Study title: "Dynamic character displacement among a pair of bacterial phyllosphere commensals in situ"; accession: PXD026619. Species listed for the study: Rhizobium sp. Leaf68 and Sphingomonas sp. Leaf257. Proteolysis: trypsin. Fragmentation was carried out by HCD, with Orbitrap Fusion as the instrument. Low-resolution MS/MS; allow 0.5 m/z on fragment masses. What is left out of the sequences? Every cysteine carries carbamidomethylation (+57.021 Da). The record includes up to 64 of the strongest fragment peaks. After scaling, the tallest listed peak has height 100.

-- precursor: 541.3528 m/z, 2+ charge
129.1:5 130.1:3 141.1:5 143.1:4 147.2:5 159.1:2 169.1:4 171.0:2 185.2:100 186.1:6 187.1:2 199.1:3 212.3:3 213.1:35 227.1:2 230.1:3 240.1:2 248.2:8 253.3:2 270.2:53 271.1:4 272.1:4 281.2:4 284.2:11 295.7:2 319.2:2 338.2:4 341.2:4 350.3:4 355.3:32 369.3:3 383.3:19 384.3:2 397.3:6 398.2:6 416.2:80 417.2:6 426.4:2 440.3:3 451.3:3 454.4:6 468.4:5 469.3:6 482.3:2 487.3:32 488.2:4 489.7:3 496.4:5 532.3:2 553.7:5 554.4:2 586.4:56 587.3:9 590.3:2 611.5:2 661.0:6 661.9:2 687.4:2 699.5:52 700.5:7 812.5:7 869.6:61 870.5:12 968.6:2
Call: LVGLIVAPATK
ID confidence: 99%
Modified residues: none; Calculated mass: 1080.6907 Da; Intensity explained: 82%; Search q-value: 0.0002; Measured neutral mass: 1080.691 Da; Stretches of unproven order: none
Interpreted peaks: 147.2 is y1 | 248.2 is y2 | 319.2 is y3 | 416.2 is y4 | 487.3 is y5 | 586.4 is y6 | 699.5 is y7 | 812.5 is y8 | 869.6 is y9 | 968.6 is y10 | 213.1 is b2 | 270.2 is b3 | 383.3 is b4 | 496.4 is b5 | 129.1 is y1-H2O | 230.1 is y2-H2O | 469.3 is y5-H2O | 185.2 is a2 | 355.3 is a4 | 468.4 is a5 | 384.3 is b4 13C | 417.2 is y4 13C | 488.2 is y5 13C | 587.3 is y6 13C | 700.5 is y7 13C | 870.5 is y9 13C